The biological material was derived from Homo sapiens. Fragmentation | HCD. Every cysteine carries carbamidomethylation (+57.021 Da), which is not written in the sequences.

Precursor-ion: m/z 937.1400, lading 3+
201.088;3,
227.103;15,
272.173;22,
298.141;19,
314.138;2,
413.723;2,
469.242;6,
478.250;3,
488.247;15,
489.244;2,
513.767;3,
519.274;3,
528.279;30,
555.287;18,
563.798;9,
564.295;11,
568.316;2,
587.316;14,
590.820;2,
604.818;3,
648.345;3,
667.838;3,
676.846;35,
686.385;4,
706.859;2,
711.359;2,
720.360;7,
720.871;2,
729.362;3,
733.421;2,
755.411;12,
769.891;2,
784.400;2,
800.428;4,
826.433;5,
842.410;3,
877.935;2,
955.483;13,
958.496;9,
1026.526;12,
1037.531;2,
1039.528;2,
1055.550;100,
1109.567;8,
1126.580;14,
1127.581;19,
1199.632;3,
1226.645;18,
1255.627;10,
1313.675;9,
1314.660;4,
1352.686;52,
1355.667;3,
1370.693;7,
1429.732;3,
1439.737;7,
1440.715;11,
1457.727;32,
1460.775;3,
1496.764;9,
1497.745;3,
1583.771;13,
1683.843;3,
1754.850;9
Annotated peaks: y2 +PR 272.173, y4 +SE 488.247, y5 +V 587.316, y6 +V 686.385, y7 +N 800.428, y9 +GT 958.496, y10 +P 1055.550, y10(2+) 528.279, y11 +A 1126.580, y11(2+) 563.798, y12 +E 1255.627, y13 +P 1352.686, y13(2+) 676.846, y14(2+) +S 720.360, y16 +SG 1583.771, b16 1683.843, y10-H2O 1037.531, y10-H2O(2+) 519.274, y11-NH3 1109.567, y11-NH3(2+) 555.287, y13-H2O(2+) 667.838, y14-H2O(2+) 711.359, b14-NH3(2+) 720.871, int. Q(deam)A 201.088, int. PE 227.103, int. PEA 298.141, int. SPE 314.138, int. PGTNV 469.242, y11(2+) M+1 564.295, y11 M+1 1127.581
Call: VRKELQ(deam)AEATVSGSPEAPGTNVVSEPR (moderate, 65%) or VRKELQAEATVSGSPEAPGTNVVSEPR selected as M+1 (very weak, 20%)
The extra dalton could be deamidation or an isotope peak.
Protein: UBX domain-containing protein 6 (UBXN6, Q9BZV1) | Species: Homo sapiens